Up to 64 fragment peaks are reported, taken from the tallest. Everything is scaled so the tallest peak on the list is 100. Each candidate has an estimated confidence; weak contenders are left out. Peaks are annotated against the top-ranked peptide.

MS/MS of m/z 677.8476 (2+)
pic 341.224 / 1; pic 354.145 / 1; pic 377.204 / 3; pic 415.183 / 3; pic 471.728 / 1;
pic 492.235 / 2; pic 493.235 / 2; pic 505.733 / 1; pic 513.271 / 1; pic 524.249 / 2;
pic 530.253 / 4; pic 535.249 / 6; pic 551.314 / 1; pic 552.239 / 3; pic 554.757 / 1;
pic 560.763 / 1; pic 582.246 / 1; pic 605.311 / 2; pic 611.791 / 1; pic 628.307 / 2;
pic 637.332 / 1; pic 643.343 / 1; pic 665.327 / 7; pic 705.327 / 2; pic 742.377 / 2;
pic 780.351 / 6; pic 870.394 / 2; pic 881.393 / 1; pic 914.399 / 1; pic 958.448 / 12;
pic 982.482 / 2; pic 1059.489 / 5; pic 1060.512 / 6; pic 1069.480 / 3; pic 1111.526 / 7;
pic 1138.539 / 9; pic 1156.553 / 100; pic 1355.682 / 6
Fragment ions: 1156.553 (y10), 958.448 (y8), 1138.539 (y10-H2O), 665.327 (int(PTTDHI)), 1059.489 (y9), 530.253 (y9²⁺), 377.204 (y3), 415.183 (int(PTTD)), 552.239 (int(PTTDH)), 742.377 (y6), 628.307 (y11²⁺), 605.311 (y5), 492.235 (y4), 354.145 (int(TDH))
Rank 1: VVPTTDHIDTEK 99%
Formula: C58H95N15O22
Theoretical neutral mass: 1353.6776 Da
Precursor mass error: +2.2 ppm
Matched intensity: 72%
Bonds covered: 8 of 11
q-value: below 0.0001
Protein's organism: Homo sapiens
Observed mass: 1353.681 Da

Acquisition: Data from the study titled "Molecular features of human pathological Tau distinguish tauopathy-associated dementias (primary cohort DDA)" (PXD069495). Species: Homo sapiens. Sample conditions: material: cerebral cortex; clinical group: Alzheimer disease; extract: sarkosyl-insoluble fraction. The digest was prepared with trypsin. For these measurements the instrument was timsTOF Pro.